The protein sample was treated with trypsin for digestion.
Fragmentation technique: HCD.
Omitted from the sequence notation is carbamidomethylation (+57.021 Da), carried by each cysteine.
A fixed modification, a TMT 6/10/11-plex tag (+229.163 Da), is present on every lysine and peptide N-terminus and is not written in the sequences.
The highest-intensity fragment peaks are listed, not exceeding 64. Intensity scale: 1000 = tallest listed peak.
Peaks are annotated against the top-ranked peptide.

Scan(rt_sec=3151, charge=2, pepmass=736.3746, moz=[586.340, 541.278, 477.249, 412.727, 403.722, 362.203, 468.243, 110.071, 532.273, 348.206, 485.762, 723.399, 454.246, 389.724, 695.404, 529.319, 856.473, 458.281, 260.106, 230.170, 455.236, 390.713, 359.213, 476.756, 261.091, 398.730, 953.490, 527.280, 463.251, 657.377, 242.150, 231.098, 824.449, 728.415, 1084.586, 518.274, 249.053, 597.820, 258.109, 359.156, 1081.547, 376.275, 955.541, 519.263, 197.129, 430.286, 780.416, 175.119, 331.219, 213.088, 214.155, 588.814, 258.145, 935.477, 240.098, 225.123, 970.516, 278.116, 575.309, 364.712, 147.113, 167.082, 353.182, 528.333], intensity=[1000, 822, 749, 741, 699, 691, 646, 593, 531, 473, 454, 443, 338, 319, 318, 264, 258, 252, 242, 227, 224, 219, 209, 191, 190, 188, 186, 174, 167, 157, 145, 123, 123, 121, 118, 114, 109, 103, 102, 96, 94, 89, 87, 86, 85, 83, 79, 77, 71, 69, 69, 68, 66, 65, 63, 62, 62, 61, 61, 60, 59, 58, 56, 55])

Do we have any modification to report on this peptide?
No, nothing to report.

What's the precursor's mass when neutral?
The m/z less the proton mass (1.00728), all multiplied by 2, is 1470.735 Da.

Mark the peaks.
[(586.34, "b4"), (541.28, "b8++"), (477.25, "b7++"), (412.73, "b6++"), (403.72, "b6-H2O++"), (362.20, "b5++"), (468.24, "b7-H2O++"), (110.07, "immonium H"), (532.27, "b8-H2O++"), (723.40, "b5"), (695.40, "a5"), (529.32, "b3"), (458.28, "b2"), (260.11, "y2-H2O"), (230.17, "tag ion"), (359.21, "b1"), (261.09, "y2-NH3"), (953.49, "b7"), (242.15, "int(QL)"), (231.10, "int(TE)"), (824.45, "b6"), (597.82, "b9++"), (258.11, "int(EQ)"), (359.16, "int(TEQ)"), (1081.55, "b8"), (519.26, "y4"), (430.29, "a2"), (331.22, "a1"), (213.09, "int(TE-H2O)"), (214.16, "int(QL-CO)"), (588.81, "b9-H2O++"), (935.48, "b7-H2O"), (240.10, "int(EQ-H2O)"), (278.12, "y2")]

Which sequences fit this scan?
- EVAGHTEQLQM 99%

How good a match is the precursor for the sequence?
With a calculated m/z of 736.3743, the error comes to +0.5 ppm.

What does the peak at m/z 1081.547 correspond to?
The ion at m/z 1081.547 is b8, corresponding to the first 8 residues (EVAGHTEQ), charge 1+.

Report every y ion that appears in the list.
y2 and y4.